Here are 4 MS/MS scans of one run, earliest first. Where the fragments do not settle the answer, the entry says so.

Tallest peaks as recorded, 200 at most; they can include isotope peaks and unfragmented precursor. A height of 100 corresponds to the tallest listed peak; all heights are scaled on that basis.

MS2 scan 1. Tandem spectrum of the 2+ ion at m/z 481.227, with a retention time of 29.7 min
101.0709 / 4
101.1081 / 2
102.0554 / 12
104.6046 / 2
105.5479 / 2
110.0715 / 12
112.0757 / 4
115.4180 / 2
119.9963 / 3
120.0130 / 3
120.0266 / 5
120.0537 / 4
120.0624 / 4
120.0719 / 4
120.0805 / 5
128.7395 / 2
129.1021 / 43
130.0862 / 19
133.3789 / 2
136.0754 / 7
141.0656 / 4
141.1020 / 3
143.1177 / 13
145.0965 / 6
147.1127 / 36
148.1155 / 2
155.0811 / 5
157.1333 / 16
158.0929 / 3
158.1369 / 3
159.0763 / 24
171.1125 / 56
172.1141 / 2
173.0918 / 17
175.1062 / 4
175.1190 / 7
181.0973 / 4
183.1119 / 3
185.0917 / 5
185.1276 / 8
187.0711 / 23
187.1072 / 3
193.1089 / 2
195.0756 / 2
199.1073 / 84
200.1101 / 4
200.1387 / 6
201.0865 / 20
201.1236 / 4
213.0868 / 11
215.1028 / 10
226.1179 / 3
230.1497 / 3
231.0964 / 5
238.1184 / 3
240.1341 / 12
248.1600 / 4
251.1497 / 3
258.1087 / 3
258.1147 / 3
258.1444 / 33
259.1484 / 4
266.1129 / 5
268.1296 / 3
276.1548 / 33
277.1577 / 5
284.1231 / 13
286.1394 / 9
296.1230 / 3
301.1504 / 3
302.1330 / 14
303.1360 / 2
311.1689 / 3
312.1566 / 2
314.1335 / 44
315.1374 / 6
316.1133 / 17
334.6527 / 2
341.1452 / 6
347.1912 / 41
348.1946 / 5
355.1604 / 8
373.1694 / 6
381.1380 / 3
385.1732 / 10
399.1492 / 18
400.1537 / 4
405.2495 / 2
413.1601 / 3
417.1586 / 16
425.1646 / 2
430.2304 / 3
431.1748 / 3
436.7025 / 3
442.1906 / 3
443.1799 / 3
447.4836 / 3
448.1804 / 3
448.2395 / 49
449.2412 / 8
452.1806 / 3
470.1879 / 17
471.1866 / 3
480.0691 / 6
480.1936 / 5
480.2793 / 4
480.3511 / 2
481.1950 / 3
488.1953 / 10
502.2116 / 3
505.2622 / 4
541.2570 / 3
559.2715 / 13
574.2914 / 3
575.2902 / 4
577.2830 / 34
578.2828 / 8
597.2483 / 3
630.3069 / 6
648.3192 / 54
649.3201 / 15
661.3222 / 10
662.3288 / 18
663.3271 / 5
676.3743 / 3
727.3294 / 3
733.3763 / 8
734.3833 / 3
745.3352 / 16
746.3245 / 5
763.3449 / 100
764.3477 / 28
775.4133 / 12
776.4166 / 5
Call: (fo)-AVDAETAEK
Match confidence: strong
Explained intensity: 71% | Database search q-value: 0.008 | Order not fixed by the main ion series: A1-V2
Ions assigned: 101.1081 [immonium K], 102.0554 [immonium E], 129.1021 [y1-H2O], 130.0862 [y1-NH3], 145.0965 [int. TA-CO], 147.1127 [y1], 148.1155 [y1 isotope], 155.0811 [int. TA-H2O], 159.0763 [int. DA-CO], 171.1125 [a2], 172.1141 [a2 isotope], 173.0918 [int. TA], 181.0973 [b2-H2O], 187.0711 [int. DA], 187.1072 [int. VD-CO], 199.1073 [b2], 200.1101 [b2 isotope], 201.0865 [int. AE], 213.0868 [int. ET-H2O], 215.1028 [int. VD], 231.0964 [int. ET], 258.1444 [y2-H2O], 259.1484 [y2-H2O isotope], 276.1548 [y2], 277.1577 [y2 isotope], 284.1231 [int. AET-H2O], 286.1394 [a3], 296.1230 [b3-H2O], 302.1330 [int. AET], 303.1360 [int. AET isotope], 314.1335 [b3], 315.1374 [b3 isotope], 316.1133 [int. DAE], 347.1912 [y3], 348.1946 [y3 isotope], 373.1694 [y7-H2O++], 385.1732 [b4], 417.1586 [int. DAET], 430.2304 [y4-H2O], 431.1748 [int. ETAE], 448.2395 [y4], 449.2412 [y4 isotope], 559.2715 [y5-H2O], 577.2830 [y5], 578.2828 [y5 isotope], 597.2483 [b6-H2O], 630.3069 [y6-H2O], 648.3192 [y6], 649.3201 [y6 isotope], 745.3352 [y7-H2O], 746.3245 [y7-NH3], 763.3449 [y7], 764.3477 [y7 isotope]

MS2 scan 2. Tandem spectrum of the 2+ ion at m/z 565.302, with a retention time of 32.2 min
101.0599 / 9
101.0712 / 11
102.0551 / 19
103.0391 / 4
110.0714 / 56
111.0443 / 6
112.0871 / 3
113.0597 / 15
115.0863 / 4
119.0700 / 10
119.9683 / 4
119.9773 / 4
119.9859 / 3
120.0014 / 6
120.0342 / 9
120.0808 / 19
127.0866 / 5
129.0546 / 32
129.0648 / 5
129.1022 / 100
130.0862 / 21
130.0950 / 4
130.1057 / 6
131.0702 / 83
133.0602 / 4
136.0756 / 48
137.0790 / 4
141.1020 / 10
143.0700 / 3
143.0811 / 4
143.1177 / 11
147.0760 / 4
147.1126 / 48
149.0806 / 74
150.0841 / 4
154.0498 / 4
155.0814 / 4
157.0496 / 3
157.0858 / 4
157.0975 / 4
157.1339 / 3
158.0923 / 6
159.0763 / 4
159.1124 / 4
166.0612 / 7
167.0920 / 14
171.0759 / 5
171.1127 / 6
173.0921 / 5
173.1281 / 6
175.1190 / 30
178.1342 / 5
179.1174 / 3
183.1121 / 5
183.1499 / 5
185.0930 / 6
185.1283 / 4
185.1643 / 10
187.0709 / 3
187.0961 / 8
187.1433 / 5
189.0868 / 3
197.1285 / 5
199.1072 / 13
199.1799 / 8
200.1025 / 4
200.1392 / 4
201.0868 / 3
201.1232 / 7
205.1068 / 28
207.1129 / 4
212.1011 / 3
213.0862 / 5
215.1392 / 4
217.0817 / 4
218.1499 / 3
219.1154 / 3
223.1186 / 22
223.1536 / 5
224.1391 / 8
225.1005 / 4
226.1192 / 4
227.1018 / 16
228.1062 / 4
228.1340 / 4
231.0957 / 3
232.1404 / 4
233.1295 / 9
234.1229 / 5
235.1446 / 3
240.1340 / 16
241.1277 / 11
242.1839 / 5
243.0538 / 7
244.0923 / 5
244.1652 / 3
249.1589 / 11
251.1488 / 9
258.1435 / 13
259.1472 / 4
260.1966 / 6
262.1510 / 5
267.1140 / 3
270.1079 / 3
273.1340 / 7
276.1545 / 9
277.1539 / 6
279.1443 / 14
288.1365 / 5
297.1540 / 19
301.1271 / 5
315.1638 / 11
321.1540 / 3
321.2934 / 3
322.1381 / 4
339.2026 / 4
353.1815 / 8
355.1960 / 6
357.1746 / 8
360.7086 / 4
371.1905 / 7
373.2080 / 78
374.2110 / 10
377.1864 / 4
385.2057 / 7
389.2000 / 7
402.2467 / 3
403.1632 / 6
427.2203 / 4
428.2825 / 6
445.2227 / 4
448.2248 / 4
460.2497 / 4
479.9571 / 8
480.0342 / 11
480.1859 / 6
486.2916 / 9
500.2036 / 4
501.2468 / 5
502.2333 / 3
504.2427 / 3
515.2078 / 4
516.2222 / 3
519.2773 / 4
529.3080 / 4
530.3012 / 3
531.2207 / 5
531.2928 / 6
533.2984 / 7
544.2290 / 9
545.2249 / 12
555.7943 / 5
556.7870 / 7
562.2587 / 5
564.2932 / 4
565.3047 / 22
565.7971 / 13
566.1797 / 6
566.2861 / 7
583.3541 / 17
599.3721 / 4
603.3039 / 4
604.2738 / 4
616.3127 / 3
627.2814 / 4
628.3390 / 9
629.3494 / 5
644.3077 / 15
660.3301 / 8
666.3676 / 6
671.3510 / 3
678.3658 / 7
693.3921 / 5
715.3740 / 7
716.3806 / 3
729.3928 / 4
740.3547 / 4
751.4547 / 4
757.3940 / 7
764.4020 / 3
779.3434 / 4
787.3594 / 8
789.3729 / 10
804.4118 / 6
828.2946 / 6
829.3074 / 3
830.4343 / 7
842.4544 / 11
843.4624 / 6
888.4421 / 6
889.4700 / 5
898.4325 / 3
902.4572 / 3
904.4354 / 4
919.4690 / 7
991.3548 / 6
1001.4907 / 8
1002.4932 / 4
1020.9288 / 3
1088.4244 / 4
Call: (fo)-MKDQLLPEK
Match confidence: strong
Explained intensity: 23% | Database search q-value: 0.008 | Order not fixed by the main ion series: M1-K2
Ions assigned: 101.0712 [immonium Q], 102.0551 [immonium E], 129.1022 [y1-H2O], 130.0862 [y1-NH3], 130.1057 [y1-H2O isotope], 147.1126 [y1], 258.1435 [y2-H2O], 259.1472 [y2-H2O isotope], 276.1545 [y2], 288.1365 [b2], 355.1960 [y3-H2O], 373.2080 [y3], 374.2110 [y3 isotope], 403.1632 [b3], 486.2916 [y4], 531.2207 [b4], 556.7870 [precursor-NH3++], 599.3721 [y5], 616.3127 [a5], 627.2814 [b5-NH3], 644.3077 [b5], 729.3928 [a6], 740.3547 [b6-NH3], 757.3940 [b6], 842.4544 [y7], 843.4624 [y7 isotope]

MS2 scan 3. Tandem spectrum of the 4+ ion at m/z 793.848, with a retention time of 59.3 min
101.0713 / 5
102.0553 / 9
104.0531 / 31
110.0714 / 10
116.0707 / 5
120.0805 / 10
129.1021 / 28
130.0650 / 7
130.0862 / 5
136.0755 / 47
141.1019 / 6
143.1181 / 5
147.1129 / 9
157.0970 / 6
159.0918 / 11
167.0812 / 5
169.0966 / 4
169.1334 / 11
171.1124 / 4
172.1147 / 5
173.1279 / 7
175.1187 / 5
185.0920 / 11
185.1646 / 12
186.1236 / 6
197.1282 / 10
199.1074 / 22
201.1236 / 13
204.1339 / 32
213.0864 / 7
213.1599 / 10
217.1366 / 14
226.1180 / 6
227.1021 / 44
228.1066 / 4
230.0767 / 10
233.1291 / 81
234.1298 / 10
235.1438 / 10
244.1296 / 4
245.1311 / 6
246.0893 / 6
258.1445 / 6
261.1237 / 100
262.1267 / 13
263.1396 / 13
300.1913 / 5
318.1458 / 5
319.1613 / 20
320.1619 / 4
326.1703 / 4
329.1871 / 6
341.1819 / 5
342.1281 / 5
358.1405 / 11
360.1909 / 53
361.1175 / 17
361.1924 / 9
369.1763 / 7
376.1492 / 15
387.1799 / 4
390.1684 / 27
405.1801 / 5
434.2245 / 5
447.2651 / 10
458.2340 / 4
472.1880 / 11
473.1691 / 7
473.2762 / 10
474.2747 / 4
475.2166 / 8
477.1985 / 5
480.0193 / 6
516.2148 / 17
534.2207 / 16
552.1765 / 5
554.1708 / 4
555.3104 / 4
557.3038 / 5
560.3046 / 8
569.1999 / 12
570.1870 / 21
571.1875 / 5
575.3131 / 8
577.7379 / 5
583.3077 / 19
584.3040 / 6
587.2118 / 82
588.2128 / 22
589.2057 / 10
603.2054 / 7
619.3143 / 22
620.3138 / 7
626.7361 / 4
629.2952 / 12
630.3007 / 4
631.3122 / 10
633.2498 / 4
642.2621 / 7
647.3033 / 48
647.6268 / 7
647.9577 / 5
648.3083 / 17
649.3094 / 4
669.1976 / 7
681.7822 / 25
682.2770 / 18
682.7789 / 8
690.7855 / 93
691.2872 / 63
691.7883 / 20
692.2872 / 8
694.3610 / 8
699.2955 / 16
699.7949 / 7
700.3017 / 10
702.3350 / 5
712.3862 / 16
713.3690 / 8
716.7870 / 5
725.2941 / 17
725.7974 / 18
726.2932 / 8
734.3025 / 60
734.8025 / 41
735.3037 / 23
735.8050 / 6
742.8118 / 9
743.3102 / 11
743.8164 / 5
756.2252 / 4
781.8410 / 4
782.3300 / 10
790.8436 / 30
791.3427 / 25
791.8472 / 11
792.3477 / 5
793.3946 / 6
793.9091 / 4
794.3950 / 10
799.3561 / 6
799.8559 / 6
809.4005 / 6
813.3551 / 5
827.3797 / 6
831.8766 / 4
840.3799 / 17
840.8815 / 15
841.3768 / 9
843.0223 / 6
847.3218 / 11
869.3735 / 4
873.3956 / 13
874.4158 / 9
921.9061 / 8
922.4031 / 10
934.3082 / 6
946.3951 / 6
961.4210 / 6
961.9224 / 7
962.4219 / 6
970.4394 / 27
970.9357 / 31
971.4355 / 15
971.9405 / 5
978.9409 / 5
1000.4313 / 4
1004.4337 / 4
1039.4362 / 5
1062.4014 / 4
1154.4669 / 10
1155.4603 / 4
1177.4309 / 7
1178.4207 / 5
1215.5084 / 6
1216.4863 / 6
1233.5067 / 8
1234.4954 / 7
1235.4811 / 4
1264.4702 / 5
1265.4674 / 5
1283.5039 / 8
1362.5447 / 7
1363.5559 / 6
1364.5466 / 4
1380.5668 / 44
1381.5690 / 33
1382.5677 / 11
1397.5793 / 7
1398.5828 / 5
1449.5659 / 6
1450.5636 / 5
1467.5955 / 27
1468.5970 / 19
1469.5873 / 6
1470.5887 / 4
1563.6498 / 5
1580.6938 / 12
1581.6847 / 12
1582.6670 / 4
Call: unknown

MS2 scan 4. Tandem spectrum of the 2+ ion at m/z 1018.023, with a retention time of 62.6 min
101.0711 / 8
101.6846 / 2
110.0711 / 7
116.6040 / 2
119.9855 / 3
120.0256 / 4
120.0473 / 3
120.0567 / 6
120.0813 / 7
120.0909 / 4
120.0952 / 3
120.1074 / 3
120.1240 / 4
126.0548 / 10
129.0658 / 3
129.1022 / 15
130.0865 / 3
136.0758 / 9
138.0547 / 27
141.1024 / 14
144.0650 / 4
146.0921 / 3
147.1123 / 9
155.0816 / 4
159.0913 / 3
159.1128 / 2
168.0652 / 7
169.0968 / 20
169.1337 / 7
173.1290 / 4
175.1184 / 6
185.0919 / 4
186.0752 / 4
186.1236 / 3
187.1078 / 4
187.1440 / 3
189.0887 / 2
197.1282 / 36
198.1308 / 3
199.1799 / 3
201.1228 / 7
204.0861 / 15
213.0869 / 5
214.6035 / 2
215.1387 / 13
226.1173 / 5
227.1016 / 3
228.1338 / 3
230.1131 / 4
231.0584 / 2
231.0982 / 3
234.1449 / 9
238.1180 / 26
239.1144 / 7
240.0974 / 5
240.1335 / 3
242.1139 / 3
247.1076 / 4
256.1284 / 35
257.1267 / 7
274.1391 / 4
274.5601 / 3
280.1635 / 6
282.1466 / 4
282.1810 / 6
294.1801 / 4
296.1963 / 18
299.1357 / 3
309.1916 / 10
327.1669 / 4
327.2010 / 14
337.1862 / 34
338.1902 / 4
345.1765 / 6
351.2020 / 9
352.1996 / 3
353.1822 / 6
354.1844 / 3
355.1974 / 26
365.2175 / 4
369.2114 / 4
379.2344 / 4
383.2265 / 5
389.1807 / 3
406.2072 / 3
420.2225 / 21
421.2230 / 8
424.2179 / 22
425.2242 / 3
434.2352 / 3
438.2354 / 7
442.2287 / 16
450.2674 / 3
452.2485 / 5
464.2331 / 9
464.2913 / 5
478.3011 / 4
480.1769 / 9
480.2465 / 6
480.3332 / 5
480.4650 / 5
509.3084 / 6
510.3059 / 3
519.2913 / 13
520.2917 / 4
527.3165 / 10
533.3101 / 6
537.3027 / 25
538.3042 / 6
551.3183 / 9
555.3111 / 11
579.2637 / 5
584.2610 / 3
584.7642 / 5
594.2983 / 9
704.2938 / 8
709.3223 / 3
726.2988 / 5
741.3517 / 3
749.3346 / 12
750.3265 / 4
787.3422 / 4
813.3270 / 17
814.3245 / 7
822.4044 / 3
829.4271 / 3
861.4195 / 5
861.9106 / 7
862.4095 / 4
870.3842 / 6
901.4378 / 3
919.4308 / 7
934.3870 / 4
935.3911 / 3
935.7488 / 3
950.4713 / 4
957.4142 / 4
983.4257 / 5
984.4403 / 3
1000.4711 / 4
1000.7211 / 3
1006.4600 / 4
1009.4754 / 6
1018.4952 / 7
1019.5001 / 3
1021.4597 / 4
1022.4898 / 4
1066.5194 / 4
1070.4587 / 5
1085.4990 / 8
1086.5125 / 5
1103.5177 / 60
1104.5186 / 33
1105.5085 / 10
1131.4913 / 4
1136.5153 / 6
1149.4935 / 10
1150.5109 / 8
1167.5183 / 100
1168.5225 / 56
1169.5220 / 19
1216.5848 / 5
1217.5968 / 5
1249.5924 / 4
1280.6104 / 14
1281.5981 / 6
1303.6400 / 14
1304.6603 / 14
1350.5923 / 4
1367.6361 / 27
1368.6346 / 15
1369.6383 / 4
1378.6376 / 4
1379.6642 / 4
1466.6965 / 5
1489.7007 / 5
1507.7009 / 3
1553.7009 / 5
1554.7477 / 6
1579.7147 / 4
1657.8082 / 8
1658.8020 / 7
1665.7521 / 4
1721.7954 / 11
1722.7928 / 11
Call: LTVPASVSLPSGISM(ox)DTESK
Match confidence: very strong
Explained intensity: 47% | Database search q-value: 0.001 | Specificity: one end was not made by the enzyme | Order not fixed by the main ion series: L1-T2, P4-S6, G12-I13, T17-E18
Ions assigned: 129.1022 [y1-H2O], 130.0865 [y1-NH3], 147.1123 [y1], 187.1440 [a2], 197.1282 [b2-H2O], 198.1308 [b2-H2O isotope], 215.1387 [b2], 234.1449 [y2], 238.1180 [int. PAS-H2O], 242.1139 [int. PSG], 256.1284 [int. PAS], 274.1391 [int. SVS], 296.1963 [b3-H2O], 345.1765 [y3-H2O], 355.1974 [int. VPAS], 369.2114 [int. TVPA], 442.2287 [int. PASVS], 464.2331 [y4], 464.2913 [b5-H2O], 551.3183 [b6-H2O], 555.3111 [int. PASVSL], 579.2637 [y5], 584.2610 [y11++], 726.2988 [y6], 749.3346 [y7-CH4SO], 813.3270 [y7], 814.3245 [y7 isotope], 861.4195 [y17++], 862.4095 [y8-CH4SO], 919.4308 [y9-CH4SO], 983.4257 [y9], 1070.4587 [y10], 1103.5177 [y11-CH4SO], 1104.5186 [y11-CH4SO isotope], 1149.4935 [y11-H2O], 1150.5109 [y11-NH3], 1167.5183 [y11], 1168.5225 [y11 isotope], 1169.5220 [y11 2nd isotope], 1280.6104 [y12], 1303.6400 [y13-CH4SO], 1350.5923 [y13-NH3], 1367.6361 [y13], 1368.6346 [y13 isotope], 1369.6383 [y13 2nd isotope], 1466.6965 [y14], 1721.7954 [y17], 1722.7928 [y17 isotope]

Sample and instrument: The sample was obtained from Homo sapiens. Proteolysis: trypsin. Tandem mass spectra were obtained on Q Exactive by means of HCD fragmentation.